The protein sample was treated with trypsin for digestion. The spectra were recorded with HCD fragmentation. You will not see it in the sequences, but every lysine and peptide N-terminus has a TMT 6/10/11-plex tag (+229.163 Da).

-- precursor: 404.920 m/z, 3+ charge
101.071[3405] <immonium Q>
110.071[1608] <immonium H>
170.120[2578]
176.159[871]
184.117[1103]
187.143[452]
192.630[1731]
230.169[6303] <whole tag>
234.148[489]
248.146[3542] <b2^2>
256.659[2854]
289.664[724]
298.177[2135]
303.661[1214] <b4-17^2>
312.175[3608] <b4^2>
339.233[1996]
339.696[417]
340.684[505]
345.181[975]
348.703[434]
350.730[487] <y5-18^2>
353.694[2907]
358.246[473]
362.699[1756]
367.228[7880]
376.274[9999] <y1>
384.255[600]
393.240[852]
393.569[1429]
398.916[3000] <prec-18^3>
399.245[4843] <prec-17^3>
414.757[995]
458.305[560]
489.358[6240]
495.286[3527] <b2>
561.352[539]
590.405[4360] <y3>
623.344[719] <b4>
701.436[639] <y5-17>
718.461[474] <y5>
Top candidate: QHAGLTK (0.30); HQAGLTK (0.20); anything else (0.50)
The order of two neighbouring residues is in doubt.
Precursor neutral mass: 1211.738 Da